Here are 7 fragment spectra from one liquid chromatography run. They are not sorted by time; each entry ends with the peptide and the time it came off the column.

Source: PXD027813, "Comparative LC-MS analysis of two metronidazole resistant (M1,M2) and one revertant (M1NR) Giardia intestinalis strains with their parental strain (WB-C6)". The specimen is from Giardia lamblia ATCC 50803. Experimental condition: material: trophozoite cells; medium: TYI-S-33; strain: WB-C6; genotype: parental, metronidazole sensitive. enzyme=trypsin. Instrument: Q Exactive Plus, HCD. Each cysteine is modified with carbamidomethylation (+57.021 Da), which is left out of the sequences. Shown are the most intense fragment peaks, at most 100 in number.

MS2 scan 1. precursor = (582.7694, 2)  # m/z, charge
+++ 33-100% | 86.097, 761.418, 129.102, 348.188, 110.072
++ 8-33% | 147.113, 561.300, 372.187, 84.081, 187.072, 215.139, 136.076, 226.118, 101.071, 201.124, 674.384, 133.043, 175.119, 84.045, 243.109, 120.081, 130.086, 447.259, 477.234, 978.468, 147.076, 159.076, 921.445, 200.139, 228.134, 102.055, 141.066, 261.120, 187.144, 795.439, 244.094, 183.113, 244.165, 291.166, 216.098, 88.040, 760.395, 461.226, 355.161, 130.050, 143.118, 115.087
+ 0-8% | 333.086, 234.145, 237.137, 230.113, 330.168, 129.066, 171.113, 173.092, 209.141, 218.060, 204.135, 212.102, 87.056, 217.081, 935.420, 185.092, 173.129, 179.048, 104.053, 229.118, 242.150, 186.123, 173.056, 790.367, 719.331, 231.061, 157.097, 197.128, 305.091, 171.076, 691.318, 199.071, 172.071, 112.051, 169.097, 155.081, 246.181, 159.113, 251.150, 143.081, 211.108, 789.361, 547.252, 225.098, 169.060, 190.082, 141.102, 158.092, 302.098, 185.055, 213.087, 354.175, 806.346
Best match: ADGCSLNVGGSK - almost certain
Fragment ions: y1 at 147.113, y2 at 234.145, y3 at 291.166, y4 at 348.188, y5 at 447.259, y6 at 561.300, y7 at 674.384, y8 at 761.418, y9 at 921.445, y9 2+ at 461.226, y10 at 978.468, y11 2+ at 547.252, b2 at 187.072, b3 at 244.094, y1-H2O at 129.102, y1-NH3 at 130.086, b2-H2O at 169.060, a2 at 159.076, a3 at 216.098, int. GCS at 305.091, int. DGC at 333.086, imm(K-NH3) at 84.081, imm(L/I) at 86.097, imm(N) at 87.056, imm(D) at 88.040, imm(C(cam)) at 133.043
Eluted at 27.1 min

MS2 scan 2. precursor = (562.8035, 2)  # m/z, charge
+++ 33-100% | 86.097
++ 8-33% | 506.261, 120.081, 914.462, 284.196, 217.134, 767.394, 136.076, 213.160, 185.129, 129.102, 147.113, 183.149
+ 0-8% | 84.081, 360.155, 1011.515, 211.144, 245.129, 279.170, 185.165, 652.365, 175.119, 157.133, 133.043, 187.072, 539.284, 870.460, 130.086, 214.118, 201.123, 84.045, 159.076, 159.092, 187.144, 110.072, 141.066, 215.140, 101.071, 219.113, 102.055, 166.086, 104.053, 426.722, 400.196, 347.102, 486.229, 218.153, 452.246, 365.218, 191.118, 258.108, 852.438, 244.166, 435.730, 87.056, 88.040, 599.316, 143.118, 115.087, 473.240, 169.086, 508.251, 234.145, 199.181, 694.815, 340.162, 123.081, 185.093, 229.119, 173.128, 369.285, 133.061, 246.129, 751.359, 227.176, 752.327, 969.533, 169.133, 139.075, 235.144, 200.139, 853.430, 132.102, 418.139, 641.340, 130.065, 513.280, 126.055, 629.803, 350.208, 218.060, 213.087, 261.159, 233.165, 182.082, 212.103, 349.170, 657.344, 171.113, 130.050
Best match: IPFDLSSFAK - almost certain
Fragment ions: y1 at 147.113, y2 at 218.153, y3 at 365.218, y4 at 452.246, y5 at 539.284, y6 at 652.365, y7 at 767.394, y8 at 914.462, y9 at 1011.515, y9 2+ at 506.261, b2 at 211.144, b4 at 473.240, y1-H2O at 129.102, y1-NH3 at 130.086, y2-H2O at 200.139, y2-NH3 at 201.123, a2 at 183.149, int. FA-CO at 191.118, int. PF-CO at 217.134, int. FA at 219.113, int. DL at 229.119, int. PF at 245.129, int. PFD at 360.155, imm(K-NH3) at 84.081, imm(L/I) at 86.097, imm(D) at 88.040, imm(F) at 120.081
Probable second peptide in the scan: ADCGEAIVSAILHDSK [z=3] - b2 at 187.072, y2 at 234.145, b3 at 347.102, y3 at 349.170, y4 at 486.229, y5 at 599.316, y9 at 969.533
Eluted at 86.3 min

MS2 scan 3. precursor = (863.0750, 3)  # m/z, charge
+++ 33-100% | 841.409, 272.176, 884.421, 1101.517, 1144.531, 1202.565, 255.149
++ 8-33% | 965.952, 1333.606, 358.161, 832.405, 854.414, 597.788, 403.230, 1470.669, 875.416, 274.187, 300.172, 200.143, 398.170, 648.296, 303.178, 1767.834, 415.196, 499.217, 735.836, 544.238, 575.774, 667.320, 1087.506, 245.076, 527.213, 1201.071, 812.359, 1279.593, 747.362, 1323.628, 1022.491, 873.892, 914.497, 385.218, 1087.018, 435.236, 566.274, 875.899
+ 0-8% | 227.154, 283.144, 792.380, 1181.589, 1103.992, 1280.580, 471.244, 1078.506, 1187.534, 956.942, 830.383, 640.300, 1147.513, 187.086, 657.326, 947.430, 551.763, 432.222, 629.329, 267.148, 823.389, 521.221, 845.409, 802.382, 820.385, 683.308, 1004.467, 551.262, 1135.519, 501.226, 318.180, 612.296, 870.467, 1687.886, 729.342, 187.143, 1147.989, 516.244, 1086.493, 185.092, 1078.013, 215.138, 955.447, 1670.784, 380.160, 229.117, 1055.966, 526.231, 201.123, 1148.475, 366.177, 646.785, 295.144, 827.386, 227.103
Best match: WLDELYPSLHMTPEQVSEEQR - almost certain
Fragment ions: y2 at 303.178, y3 at 432.222, y5 at 648.296, y6 at 747.362, y7 at 875.416, y9 at 1101.517, y9 2+ at 551.262, y10 at 1202.565, y11 at 1333.606, y12 at 1470.669, y12 2+ at 735.836, y14 at 1670.784, y15 at 1767.834, y15 2+ at 884.421, y16 2+ at 965.952, y17 2+ at 1022.491, y18 2+ at 1087.018, y19 2+ at 1144.531, y20 2+ at 1201.071, b2 at 300.172, b3 at 415.196, b4 at 544.238, b5 at 657.326, b6 at 820.385, b8 at 1004.467, b13 2+ at 792.380, b18 2+ at 1078.506, y14-NH3 2+ at 827.386, y15-NH3 2+ at 875.899, y16-H2O 2+ at 956.942, y18-H2O 2+ at 1078.013, y19-H2O 2+ at 1135.519, b4-H2O at 526.231, b6-H2O at 802.382, a2 at 272.176, a4 at 516.244, a5 at 629.329, int. PS at 185.092, int. SL at 201.123, int. PE at 227.103, int. LD at 229.117, int. DE at 245.076, int. LDE at 358.161, int. PSLH at 435.236, int. LDEL at 471.244, int. DELY at 521.221, int. PSLHM at 566.274, int. PSLHMT at 667.320, y9 2+ isotope at 551.763
Eluted at 89.0 min

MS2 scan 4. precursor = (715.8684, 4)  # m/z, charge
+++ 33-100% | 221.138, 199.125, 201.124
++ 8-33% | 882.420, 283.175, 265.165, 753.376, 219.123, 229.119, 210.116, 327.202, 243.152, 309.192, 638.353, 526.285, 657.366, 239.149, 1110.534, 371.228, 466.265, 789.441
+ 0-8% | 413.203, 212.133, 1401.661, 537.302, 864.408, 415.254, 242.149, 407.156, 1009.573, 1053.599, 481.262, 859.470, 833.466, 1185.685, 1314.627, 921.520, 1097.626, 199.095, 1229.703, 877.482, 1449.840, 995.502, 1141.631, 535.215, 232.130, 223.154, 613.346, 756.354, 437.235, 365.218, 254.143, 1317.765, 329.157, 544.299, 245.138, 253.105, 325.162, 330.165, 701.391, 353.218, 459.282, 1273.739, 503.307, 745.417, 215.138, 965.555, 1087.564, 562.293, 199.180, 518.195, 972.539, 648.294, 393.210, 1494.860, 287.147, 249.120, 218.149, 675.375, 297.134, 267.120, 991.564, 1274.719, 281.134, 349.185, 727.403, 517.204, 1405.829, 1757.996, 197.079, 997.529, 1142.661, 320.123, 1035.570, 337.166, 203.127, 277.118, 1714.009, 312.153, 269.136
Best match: DITTLLFETALIQSGFDIEDTATFAK - almost certain
Fragment ions: y2 at 218.149, y3 at 365.218, y4 at 466.265, y5 at 537.302, y6 at 638.353, y7 at 753.376, y8 at 882.420, y9 at 995.502, y10 at 1110.534, y12 at 1314.627, y13 at 1401.661, b2 at 229.119, b3 at 330.165, b5 at 544.299, y8-H2O at 864.408, y14-H2O 2+ at 756.354, b3-H2O at 312.153, b4-H2O at 413.203, b5-H2O at 526.285, b10-H2O at 1087.564, a2 at 201.124, int. GFD at 320.123, int. SGFD at 407.156
Eluted at 138.4 min

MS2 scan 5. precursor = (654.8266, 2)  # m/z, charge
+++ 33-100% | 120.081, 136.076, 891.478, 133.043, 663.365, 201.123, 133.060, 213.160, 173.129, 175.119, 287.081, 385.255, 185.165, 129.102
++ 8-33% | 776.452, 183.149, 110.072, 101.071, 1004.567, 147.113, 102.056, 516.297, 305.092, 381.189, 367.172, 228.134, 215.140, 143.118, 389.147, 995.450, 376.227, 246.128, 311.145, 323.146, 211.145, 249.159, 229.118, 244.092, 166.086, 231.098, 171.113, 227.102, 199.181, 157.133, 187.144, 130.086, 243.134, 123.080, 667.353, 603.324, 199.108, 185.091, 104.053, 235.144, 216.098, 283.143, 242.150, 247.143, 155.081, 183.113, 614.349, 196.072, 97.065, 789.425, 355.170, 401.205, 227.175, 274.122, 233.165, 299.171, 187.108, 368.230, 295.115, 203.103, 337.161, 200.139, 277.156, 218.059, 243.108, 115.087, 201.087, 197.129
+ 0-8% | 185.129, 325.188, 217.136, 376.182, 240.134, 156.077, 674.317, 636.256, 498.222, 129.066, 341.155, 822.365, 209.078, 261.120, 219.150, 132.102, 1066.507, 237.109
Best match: GSCLDIFMPIR - almost certain
Fragment ions: y1 at 175.119, y3 at 385.255, y4 at 516.297, y5 at 663.365, y6 at 776.452, y7 at 891.478, y8 at 1004.567, b3 at 305.092, y3-NH3 at 368.230, b3-H2O at 287.081, int. CLD at 389.147, imm(M) at 104.053, imm(F) at 120.081, imm(C(cam)) at 133.043
Eluted at 91.2 min

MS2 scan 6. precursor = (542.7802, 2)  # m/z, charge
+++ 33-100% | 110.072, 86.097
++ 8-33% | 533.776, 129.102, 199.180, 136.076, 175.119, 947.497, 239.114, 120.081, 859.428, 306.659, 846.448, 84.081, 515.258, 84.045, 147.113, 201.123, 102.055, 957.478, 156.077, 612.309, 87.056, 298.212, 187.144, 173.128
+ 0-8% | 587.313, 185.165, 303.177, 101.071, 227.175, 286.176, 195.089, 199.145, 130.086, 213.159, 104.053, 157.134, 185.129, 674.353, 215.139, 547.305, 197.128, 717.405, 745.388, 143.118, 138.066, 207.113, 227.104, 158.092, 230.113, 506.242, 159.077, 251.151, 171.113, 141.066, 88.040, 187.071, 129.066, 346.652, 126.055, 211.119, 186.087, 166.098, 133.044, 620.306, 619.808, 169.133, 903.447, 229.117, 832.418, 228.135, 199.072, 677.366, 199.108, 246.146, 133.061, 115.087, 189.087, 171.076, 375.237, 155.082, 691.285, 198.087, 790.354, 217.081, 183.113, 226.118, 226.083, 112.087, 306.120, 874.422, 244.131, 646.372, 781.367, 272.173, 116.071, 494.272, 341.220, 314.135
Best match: HTEAVWSVR - almost certain
Fragment ions: y1 at 175.119, y4 at 547.305, y5 at 646.372, y6 at 717.405, y7 at 846.448, y8 at 947.497, b2 at 239.114, y1-NH3 at 158.092, a2 at 211.119, parent-H2O 2+ at 533.776, imm(E-H2O) at 84.045, imm(E) at 102.055, imm(H) at 110.072, imm(R-NH3) at 112.087
Eluted at 34.9 min

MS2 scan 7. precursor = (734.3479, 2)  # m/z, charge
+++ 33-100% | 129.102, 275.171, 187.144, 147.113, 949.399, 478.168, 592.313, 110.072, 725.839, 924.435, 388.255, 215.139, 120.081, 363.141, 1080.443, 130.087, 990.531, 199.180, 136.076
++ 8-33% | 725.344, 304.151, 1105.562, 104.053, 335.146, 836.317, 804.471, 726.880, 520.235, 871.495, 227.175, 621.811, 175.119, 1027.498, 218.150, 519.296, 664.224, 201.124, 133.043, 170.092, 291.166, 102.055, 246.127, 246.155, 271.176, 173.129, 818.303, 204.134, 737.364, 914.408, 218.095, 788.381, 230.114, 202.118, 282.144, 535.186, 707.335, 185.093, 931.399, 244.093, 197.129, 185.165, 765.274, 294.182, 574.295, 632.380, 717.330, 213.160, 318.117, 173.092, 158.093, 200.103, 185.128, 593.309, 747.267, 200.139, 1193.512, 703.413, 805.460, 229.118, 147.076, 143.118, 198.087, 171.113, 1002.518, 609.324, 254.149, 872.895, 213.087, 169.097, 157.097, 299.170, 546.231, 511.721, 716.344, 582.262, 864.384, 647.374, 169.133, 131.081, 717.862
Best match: [Gln->pyro-Glu]-QNHDGETALMIGAK - almost certain
Fragment ions: y1 at 147.113, y2 at 218.150, y3 at 275.171, y4 at 388.255, y5 at 519.296, y6 at 632.380, y7 at 703.413, y8 at 804.471, y10 at 990.531, y11 at 1105.562, y12 2+ at 621.811, b3 at 363.141, b4 at 478.168, b5 at 535.186, b7 at 765.274, b8 at 836.317, b9 at 949.399, b10 at 1080.443, y1-H2O at 129.102, y1-NH3 at 130.087, y2-H2O at 200.139, y2-NH3 at 201.124, b7-H2O at 747.267, b8-H2O at 818.303, b9-H2O at 931.399, a2 at 198.087, a3 at 335.146, parent-H2O 2+ at 725.344, parent-NH3 2+ at 725.839, int. IG-CO at 143.118, int. IG at 171.113, int. TA at 173.092, int. AL at 185.128, imm(E) at 102.055, imm(M) at 104.053, imm(H) at 110.072
Eluted at 52.5 min